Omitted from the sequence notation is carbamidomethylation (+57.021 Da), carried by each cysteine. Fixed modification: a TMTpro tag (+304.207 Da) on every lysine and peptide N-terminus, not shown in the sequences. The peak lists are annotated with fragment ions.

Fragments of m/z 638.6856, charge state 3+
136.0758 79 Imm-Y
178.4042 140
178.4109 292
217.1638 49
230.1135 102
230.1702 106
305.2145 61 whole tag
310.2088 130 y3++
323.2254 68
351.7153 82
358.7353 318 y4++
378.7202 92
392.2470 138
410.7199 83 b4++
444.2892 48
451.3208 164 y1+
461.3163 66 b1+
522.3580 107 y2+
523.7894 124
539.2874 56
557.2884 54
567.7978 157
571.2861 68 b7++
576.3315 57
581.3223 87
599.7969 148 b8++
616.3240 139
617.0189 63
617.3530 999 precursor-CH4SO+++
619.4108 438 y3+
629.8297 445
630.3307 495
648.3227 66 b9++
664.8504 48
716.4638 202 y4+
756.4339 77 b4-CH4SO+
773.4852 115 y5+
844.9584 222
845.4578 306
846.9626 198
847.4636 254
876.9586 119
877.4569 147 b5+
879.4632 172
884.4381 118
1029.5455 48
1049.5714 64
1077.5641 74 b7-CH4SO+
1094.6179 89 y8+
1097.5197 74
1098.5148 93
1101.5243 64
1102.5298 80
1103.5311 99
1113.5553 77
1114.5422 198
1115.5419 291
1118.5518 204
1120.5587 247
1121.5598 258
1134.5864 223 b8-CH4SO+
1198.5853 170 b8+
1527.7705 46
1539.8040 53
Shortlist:
* RPM(ox)DGTYGPPAK	very high
Modified residues: oxidation on M3; Chemical formula: C72[13C]14H138N18[15N]4O24S; Calculated monoisotopic mass: 1913.0326 Da; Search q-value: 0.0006; Neutral mass: 1913.035 Da; Order taken from the database: P2-D4, T6-Y7

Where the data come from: Sample from Homo sapiens. Sample details: strain: HCT116; material: cell lysate; extract: soluble fraction after 48-58 °C heat gradient; multiplexed treatments: water control, O-acetyl-ADP-ribose, ADP-ribose, nicotinamide, NAD, AMP (1 mM each). Peptides were produced with trypsin as the protease. Run on Orbitrap Fusion Lumos, fragmented with HCD.